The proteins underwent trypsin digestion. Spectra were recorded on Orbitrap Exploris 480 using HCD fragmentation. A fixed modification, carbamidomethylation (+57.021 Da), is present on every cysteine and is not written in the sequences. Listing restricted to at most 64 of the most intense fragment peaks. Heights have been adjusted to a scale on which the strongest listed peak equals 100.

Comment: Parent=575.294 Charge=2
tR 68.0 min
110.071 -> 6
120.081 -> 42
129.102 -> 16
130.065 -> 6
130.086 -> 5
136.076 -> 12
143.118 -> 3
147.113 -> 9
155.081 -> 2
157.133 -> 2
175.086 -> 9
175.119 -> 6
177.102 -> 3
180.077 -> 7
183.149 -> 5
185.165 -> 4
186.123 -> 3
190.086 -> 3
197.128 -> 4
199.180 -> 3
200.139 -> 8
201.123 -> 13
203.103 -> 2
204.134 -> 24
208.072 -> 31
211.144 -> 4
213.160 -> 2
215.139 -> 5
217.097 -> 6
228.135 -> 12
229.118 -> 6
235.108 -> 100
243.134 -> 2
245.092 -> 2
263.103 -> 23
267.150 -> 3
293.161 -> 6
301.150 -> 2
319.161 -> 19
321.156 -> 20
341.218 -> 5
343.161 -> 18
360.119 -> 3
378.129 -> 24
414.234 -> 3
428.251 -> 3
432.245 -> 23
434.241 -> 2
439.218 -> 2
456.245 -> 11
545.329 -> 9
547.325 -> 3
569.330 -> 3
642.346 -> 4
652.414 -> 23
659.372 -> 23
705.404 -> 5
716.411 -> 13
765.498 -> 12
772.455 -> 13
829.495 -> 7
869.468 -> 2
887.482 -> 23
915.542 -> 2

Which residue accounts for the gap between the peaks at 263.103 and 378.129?
Here the gap is 115.026, a match for aspartate (D) with its residue mass of 115.027.

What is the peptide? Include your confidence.
DFDINILDGK - 99%

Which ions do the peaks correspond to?
immonium F 120.081
y1-H2O 129.102
y1-NH3 130.086
y1 147.113
y2-H2O 186.123
internal-IN-CO 200.139
internal-DI-CO 201.123
y2 204.134
internal-IN 228.135
internal-DI 229.118
a2 235.108
b2-H2O 245.092
b2 263.103
y3-H2O 301.150
y3 319.161
internal-INI 341.218
internal-DIN 343.161
b3-H2O 360.119
b3 378.129
y4-H2O 414.234
y4 432.245
internal-DINI 456.245
y5 545.329
y6-NH3 642.346
y6 659.372
y7 772.455
y8-H2O 869.468
y8 887.482

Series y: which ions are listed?
y1, y2, y3, y4, y5, y6, y7 and y8.

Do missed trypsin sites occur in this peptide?
It has none.

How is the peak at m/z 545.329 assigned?
m/z 545.329 is assigned as y5, that is, the last 5 residues (ILDGK), charge 1+.

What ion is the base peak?
You are looking at a2 at m/z 235.108, which corresponds to the first 2 residues (DF), charge 1+, minus CO.